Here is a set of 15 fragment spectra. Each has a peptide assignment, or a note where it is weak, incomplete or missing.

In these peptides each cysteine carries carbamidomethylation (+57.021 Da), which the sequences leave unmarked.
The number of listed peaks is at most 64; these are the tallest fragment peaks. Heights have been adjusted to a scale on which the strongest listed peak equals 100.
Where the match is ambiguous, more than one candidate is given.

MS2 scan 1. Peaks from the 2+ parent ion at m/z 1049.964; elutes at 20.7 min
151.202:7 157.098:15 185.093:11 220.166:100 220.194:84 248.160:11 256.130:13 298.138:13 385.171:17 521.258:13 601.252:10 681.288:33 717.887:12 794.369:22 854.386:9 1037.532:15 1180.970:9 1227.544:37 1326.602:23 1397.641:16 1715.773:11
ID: SPAETDTAVCSSVICGSETK - very high
Calculated mass: 2097.9195 Da
Labelled peaks:
y2 +TK 248.16
y5 +GSE 521.26
y6 +C 681.29
y7 +I 794.37
y11 1227.54
y12 +V 1326.60
y13 +A 1397.64
b2 +SP 185.09
b3 +A 256.13
b4 +E 385.17
b6 +TD 601.25
b9-H2O 854.39
a2 157.10
int(PAE) 298.14

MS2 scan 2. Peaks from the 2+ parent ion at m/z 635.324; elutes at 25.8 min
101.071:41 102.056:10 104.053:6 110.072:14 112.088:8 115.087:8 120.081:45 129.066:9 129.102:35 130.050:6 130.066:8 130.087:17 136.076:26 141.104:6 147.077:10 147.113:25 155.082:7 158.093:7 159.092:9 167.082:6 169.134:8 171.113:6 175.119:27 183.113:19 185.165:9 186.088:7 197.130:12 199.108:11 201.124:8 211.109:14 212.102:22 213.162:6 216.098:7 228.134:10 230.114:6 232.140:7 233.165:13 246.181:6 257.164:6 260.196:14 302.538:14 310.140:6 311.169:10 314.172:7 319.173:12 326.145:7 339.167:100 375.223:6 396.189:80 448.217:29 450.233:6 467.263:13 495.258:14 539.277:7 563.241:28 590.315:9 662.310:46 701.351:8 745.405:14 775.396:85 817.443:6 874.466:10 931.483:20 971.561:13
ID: [Gln->pyro-Glu]-QVQGVIVDESGR - very high
Calculated mass: 1268.6361 Da
Labelled peaks:
y1 +R 175.12
y2 +G 232.14
y3 +S 319.17
y4 +E 448.22
y5 +D 563.24
y6 +V 662.31
y7 +I 775.40
y8 +V 874.47
y9 +G 931.48
b2 +[Gln->pyro-Glu]-QV 211.11
b3 +Q 339.17
b4 +G 396.19
b5 +V 495.26
y1-NH3 158.09
a2 183.11
a3 311.17
a5 467.26
int(VI-CO) 185.17
int(QG) 186.09
int(VI) 213.16
int(VQ) 228.13
imm(Q) 101.07
imm(E) 102.06
imm(R-NH3) 112.09

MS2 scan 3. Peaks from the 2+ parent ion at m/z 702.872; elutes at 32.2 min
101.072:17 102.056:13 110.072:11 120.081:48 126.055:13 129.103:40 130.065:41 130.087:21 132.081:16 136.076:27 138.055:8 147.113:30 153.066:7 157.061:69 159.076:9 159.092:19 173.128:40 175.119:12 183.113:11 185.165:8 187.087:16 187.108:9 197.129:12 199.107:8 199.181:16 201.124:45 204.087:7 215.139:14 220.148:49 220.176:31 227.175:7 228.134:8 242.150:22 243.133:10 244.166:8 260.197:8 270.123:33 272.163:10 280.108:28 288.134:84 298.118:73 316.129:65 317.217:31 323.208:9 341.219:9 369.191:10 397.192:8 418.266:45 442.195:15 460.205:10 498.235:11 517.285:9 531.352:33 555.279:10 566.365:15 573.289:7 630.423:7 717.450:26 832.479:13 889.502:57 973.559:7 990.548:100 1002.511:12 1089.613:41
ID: EWVTGDSVLTGLK - very high
Calculated mass: 1403.7296 Da
Labelled peaks:
y1 +K 147.11
y2 +L 260.20
y3 +G 317.22
y4 +T 418.27
y5 +L 531.35
y6 +V 630.42
y7 +S 717.45
y8 +D 832.48
y9 +G 889.50
y10 +T 990.55
y11 +V 1089.61
b2 +EW 316.13
y1-H2O 129.10
y1-NH3 130.09
b2-H2O 298.12
b3-H2O 397.19
b4-H2O 498.24
a1 102.06
a2 288.13
int(TG) 159.08
int(VT-CO) 173.13
int(VT-H2O) 183.11
int(SV) 187.11
int(LT-H2O) 197.13
int(VT) 201.12
int(LT) 215.14
int(LTG) 272.16
imm(W) 159.09

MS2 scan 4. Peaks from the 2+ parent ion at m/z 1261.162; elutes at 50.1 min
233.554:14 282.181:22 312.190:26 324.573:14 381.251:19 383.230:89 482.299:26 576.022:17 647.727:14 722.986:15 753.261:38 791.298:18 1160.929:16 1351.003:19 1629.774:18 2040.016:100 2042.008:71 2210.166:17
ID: TPLAVPAELFYQLSLACLSGNTR - low
Labelled peaks:
y14 1629.77
y18 2040.02
y20 +AV 2210.17
b3 +TPL 312.19
b4 +A 383.23
b5 +V 482.30
int(PLA) 282.18
int(PLAV) 381.25

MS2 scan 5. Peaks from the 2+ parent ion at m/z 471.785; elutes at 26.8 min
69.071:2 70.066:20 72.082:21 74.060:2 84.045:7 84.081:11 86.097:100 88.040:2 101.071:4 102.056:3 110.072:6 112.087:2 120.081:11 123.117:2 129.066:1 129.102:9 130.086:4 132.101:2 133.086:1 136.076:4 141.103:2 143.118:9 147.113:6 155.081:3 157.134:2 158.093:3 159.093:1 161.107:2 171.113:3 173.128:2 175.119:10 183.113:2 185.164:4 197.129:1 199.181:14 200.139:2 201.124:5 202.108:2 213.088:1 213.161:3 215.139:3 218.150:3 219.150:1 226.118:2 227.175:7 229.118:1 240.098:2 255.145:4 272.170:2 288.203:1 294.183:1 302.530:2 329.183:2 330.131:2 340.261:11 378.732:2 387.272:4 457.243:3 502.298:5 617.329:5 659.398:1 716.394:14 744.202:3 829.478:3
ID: ILVDDLVR - high
Calculated mass: 941.5546 Da
Labelled peaks:
y1 +R 175.12
y3 +LV 387.27
y4 +D 502.30
y5 +D 617.33
y6 +V 716.39
y7 +L 829.48
b2 +IL 227.18
y1-NH3 158.09
a2 199.18
int(LV-CO) 185.16
int(DL-CO) 201.12
int(LV) 213.16
int(DL) 229.12
int(VDD) 330.13
imm(V) 72.08
imm(L/I) 86.10
imm(D) 88.04
imm(R-NH3) 112.09

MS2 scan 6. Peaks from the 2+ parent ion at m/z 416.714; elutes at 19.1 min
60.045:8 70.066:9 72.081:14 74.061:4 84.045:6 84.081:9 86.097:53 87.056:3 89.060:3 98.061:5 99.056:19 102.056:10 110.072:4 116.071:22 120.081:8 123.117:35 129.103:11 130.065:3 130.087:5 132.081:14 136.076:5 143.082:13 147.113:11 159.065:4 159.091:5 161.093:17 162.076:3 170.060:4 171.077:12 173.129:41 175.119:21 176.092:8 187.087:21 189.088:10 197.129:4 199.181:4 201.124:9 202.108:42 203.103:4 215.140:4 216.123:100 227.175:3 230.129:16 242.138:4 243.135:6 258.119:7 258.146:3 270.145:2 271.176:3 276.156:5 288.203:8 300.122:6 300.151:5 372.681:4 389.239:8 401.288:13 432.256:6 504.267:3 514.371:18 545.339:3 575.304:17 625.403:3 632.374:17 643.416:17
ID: AWADLEK - high
Calculated mass: 831.4127 Da
Labelled peaks:
y1 +K 147.11
y2 +E 276.16
y3 +L 389.24
y4 +D 504.27
y5 +A 575.30
y1-H2O 129.10
y1-NH3 130.09
y2-H2O 258.15
y6-NH3++ 372.68
a2 230.13
imm(E-H2O) 84.05
imm(K-NH3) 84.08
imm(L/I) 86.10
imm(E) 102.06
imm(W) 159.09

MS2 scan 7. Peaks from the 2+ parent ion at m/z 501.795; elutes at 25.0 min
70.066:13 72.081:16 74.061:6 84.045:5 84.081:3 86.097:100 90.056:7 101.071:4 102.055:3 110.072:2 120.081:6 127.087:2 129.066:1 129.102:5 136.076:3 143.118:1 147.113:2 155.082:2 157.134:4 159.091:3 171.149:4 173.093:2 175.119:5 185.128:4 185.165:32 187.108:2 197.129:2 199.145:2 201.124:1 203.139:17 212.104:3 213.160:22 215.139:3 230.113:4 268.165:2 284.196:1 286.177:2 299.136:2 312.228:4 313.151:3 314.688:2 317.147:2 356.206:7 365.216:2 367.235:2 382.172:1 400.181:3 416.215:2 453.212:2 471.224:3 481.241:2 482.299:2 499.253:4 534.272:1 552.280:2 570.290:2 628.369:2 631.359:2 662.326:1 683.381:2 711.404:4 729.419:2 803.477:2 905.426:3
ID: LVVSTQTALA - high
Calculated mass: 1001.5757 Da
Labelled peaks:
y1 +A 90.06
y2 +L 203.14
b2 +LV 213.16
b3 +V 312.23
b6 +STQ 628.37
b7 +T 729.42
y2-H2O 185.13
b5-H2O 482.30
b7-H2O 711.40
a2 185.17
int(TA-H2O) 155.08
int(VV-CO) 171.15
int(TA) 173.09
int(VS) 187.11
int(VV) 199.15
int(TQ-H2O) 212.10
int(TQ) 230.11
int(VVS-H2O) 268.17
int(VVS) 286.18
int(STQ-H2O) 299.14
int(STQ) 317.15
int(VSTQ) 416.22
imm(V) 72.08
imm(T) 74.06
imm(Q-NH3) 84.05
imm(L/I) 86.10
imm(Q) 101.07

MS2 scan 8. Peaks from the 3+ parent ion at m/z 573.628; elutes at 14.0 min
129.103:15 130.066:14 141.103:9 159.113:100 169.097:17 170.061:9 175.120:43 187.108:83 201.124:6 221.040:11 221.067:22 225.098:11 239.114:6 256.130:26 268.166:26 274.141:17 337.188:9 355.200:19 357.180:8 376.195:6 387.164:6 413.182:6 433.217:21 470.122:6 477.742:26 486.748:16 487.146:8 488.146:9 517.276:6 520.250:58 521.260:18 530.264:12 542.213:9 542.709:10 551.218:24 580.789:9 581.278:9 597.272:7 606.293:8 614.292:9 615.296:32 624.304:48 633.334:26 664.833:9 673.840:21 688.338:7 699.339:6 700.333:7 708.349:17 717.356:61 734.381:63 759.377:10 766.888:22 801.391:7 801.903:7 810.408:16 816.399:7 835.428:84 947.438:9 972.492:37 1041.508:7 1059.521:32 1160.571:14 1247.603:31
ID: unidentified

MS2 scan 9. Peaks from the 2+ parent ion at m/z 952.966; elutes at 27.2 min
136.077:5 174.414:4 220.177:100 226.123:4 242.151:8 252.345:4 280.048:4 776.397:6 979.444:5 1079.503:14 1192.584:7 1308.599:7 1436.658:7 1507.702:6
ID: GVLQAEDITSDAEAASATR - high
Calculated mass: 1903.9123 Da
Labelled peaks:
y8 776.40
y11 +TSD 1079.50
y12 +I 1192.58
y14 +ED 1436.66
y15 +A 1507.70

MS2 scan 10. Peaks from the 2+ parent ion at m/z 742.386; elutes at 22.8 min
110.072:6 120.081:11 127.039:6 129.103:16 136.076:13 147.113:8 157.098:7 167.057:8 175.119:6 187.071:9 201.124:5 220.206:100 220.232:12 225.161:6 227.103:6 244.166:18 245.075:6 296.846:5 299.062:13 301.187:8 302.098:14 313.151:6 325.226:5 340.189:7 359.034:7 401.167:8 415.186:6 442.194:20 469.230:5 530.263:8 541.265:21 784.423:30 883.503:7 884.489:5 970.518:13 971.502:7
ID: VGEDLSVPTNEVPK - very high
Calculated mass: 1482.7566 Da
Labelled peaks:
y1 +K 147.11
y2 +P 244.17
y7 784.42
y9 +SV 970.52
b2 +VG 157.10
b4 +ED 401.17
y3-H2O 325.23
a2 129.10
int(GED) 302.10
int(PTN) 313.15
int(GEDL) 415.19
int(PTNE) 442.19
int(PTNEV) 541.27

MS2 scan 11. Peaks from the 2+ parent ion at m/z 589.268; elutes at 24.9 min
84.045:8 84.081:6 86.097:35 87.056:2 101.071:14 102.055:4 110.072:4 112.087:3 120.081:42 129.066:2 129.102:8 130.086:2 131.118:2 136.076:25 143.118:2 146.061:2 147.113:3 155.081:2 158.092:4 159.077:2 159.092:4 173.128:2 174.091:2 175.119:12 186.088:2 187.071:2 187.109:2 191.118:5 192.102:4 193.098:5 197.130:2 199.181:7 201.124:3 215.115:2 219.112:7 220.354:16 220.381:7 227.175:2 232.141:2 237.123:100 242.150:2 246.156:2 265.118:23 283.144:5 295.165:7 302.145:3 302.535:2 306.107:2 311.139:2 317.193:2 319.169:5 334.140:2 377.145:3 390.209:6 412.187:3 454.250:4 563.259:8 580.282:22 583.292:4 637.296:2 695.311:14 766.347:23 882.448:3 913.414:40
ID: unknown

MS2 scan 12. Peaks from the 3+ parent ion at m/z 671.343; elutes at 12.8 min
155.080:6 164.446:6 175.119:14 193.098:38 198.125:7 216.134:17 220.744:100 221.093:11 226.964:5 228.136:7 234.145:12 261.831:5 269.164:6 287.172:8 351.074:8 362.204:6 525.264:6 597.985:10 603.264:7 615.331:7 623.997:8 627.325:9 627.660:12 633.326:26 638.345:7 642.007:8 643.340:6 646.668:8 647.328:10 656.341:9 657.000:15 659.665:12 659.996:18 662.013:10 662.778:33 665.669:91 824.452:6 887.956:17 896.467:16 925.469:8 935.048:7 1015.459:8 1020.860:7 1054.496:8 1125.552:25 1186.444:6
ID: no peptide assigned

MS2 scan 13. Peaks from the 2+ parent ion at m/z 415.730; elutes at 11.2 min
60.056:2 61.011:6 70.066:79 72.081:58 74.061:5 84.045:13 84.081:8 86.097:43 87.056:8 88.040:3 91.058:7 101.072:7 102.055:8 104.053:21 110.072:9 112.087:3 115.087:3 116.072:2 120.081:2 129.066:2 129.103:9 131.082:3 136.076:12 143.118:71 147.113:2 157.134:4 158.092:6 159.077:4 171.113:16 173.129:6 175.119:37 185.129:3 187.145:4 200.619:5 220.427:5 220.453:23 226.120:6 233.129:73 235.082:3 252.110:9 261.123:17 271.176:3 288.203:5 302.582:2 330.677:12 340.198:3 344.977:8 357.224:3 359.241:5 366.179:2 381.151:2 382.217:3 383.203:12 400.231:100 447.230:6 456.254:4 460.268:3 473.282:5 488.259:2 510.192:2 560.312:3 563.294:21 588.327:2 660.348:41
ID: AVPYPQR - low
Labelled peaks:
y1 +R 175.12
y3 +PQ 400.23
y4 +Y 563.29
y5 +P 660.35
y5++ 330.68
b2 +AV 171.11
y1-NH3 158.09
y3-H2O 382.22
y3-NH3 383.20
a2 143.12
int(PQ) 226.12
int(PY-CO) 233.13
int(PY) 261.12
imm(P) 70.07
imm(V) 72.08
imm(Q-NH3) 84.05
imm(Q) 101.07
imm(R-NH3) 112.09
imm(Y) 136.08

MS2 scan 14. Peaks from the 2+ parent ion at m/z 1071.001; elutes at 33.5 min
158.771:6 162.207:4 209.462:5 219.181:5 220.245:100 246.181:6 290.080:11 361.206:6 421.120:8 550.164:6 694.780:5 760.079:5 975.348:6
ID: CEMEQQSQEYQILLDVK - high
Calculated mass: 2139.9817 Da
Labelled peaks:
y2 +VK 246.18
y3 +D 361.21
b2 +CE 290.08
b3 +M 421.12
b4 +E 550.16

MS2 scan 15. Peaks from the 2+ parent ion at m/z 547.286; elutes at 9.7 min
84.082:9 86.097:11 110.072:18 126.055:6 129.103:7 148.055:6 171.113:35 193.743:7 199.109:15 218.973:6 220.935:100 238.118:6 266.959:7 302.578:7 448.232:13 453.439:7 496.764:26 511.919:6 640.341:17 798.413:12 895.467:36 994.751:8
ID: TPPSAPSPSPR - high
Calculated mass: 1092.5564 Da
Labelled peaks:
y6 640.34
y8 +SA 798.41
y9 +P 895.47
y9++ 448.23
y10++ +P 496.76
b2 +TP 199.11
a2 171.11

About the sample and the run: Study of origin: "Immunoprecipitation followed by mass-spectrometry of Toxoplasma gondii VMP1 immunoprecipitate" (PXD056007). The sample originates from Toxoplasma gondii RH. Proteolytic enzyme: trypsin. Tandem mass spectra were obtained on Q Exactive HF by means of HCD fragmentation.